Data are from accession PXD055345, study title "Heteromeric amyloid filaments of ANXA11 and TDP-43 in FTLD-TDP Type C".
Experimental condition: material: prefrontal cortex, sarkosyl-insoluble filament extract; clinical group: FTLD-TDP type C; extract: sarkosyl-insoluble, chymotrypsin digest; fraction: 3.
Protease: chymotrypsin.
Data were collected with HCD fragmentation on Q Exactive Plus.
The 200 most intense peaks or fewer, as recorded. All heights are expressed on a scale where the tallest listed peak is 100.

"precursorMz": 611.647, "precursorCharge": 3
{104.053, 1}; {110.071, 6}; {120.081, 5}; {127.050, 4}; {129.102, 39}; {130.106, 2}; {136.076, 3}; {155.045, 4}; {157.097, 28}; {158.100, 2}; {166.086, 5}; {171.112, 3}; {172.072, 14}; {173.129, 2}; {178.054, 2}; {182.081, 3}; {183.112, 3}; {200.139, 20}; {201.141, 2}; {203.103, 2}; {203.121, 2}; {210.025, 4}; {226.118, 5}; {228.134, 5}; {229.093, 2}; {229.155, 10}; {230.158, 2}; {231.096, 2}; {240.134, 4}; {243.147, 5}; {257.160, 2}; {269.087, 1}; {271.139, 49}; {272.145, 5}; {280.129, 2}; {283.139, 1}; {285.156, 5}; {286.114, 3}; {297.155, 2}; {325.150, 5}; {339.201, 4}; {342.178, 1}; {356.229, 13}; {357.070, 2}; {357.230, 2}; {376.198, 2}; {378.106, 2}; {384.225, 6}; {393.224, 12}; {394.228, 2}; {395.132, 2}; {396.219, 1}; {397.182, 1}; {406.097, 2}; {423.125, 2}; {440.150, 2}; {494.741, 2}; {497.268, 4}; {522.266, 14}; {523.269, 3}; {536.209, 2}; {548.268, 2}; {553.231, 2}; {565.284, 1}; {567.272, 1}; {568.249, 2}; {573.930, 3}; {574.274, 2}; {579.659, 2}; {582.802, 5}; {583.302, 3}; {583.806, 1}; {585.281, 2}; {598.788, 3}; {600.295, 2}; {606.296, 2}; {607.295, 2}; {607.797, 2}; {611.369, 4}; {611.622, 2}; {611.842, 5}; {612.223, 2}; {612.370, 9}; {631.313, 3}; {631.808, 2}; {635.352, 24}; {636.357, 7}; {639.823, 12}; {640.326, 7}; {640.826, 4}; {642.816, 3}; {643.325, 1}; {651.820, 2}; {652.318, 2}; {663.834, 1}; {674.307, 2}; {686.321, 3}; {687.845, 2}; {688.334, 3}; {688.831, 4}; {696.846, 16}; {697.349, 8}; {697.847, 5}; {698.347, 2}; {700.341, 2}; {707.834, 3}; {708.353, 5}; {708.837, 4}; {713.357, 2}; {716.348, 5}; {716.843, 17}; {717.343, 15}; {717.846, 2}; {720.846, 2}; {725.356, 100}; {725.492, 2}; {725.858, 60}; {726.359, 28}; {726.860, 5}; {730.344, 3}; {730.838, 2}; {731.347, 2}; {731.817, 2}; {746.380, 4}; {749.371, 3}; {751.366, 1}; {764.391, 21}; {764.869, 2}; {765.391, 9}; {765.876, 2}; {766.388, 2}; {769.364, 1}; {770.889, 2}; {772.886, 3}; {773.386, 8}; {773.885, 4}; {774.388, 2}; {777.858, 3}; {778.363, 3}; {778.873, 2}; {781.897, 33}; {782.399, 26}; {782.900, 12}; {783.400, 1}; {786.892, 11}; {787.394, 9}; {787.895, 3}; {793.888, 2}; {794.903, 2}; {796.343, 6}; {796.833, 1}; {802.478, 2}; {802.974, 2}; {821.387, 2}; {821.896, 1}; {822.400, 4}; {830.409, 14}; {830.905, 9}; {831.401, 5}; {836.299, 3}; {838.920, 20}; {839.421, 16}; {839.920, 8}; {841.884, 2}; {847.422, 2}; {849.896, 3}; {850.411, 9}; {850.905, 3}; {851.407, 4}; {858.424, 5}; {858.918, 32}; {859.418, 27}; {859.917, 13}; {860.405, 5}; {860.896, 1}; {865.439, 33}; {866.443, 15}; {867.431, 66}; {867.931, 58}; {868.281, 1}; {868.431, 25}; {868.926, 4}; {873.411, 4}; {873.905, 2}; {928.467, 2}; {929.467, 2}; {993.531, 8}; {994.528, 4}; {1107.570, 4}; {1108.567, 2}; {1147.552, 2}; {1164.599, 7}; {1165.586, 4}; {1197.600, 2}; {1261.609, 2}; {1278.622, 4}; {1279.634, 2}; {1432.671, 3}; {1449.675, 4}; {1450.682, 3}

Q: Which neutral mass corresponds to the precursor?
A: 1831.919 Da = 3 × (m/z − 1.00728).

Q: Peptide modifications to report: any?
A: No modification to report.

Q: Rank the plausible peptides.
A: VGNLGNNGNKTELERAF 0.99

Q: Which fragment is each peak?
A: [(120.081, "imm. F"), (129.102, "a2"), (130.106, "a2 iso1"), (157.097, "b2"), (158.100, "b2 iso1"), (166.086, "y1"), (171.112, "int. LG"), (172.072, "int. GN"), (200.139, "int. NL-CO"), (201.141, "int. NL-CO iso1"), (203.103, "int. TE-CO"), (228.134, "int. NL"), (229.093, "int. NN"), (231.096, "int. TE"), (243.147, "a3"), (271.139, "b3"), (272.145, "b3 iso1"), (285.156, "int. GNL"), (286.114, "int. GNN"), (342.178, "int. GNLG"), (356.229, "a4"), (357.230, "a4 iso1"), (376.198, "y3-NH3"), (384.225, "b4"), (393.224, "y3"), (394.228, "y3 iso1"), (497.268, "y8 2+"), (522.266, "y4"), (523.269, "y4 iso1"), (582.802, "y10 2+"), (583.302, "y10 2+ iso1"), (583.806, "y10 2+ iso2"), (631.313, "y11-NH3 2+"), (631.808, "y11-NH3 2+ iso1"), (635.352, "y5"), (636.357, "y5 iso1"), (639.823, "y11 2+"), (640.326, "y11 2+ iso1"), (640.826, "y11 2+ iso2"), (687.845, "y12-H2O 2+"), (688.334, "y12-NH3 2+"), (688.831, "y12-NH3 2+ iso1"), (696.846, "y12 2+"), (697.349, "y12 2+ iso1"), (697.847, "y12 2+ iso2"), (698.347, "y12 2+ iso3"), (716.348, "y13-H2O 2+"), (716.843, "y13-NH3 2+"), (717.343, "y13-NH3 2+ iso1"), (717.846, "y13-NH3 2+ iso2"), (725.356, "y13 2+"), (725.858, "y13 2+ iso1"), (726.359, "y13 2+ iso2"), (726.860, "y13 2+ iso3"), (746.380, "y6-H2O"), (764.391, "y6"), (765.391, "y6 iso1"), (766.388, "y6 iso2"), (772.886, "y14-H2O 2+"), (773.386, "y14-NH3 2+"), (773.885, "y14-NH3 2+ iso1"), (774.388, "y14-NH3 2+ iso2"), (781.897, "y14 2+"), (782.399, "y14 2+ iso1"), (782.900, "y14 2+ iso2"), (783.400, "y14 2+ iso3"), (830.409, "y15-NH3 2+"), (830.905, "y15-NH3 2+ iso1"), (831.401, "y15-NH3 2+ iso2"), (838.920, "y15 2+"), (839.421, "y15 2+ iso1"), (839.920, "y15 2+ iso2"), (847.422, "y7-H2O"), (858.424, "y16-H2O 2+"), (858.918, "y16-NH3 2+"), (859.418, "y16-NH3 2+ iso1"), (859.917, "y16-NH3 2+ iso2"), (865.439, "y7"), (866.443, "y7 iso1"), (867.431, "y16 2+"), (867.931, "y16 2+ iso1"), (868.431, "y16 2+ iso2"), (868.926, "y16 2+ iso3"), (993.531, "y8"), (994.528, "y8 iso1"), (1107.570, "y9"), (1108.567, "y9 iso1"), (1164.599, "y10"), (1261.609, "y11-NH3"), (1432.671, "y13-NH3")]

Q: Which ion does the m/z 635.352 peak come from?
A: The peak at m/z 635.352 is y5: the last 5 residues (LERAF), charge 1+.

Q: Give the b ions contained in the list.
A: b2, b3 and b4.

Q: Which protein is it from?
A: Serine/arginine-rich splicing factor 3 (SRSF3, P84103), residues 14 to 30.

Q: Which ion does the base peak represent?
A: The ion at m/z 725.356 is y13 2+, corresponding to the last 13 residues (GNNGNKTELERAF), charge 2+.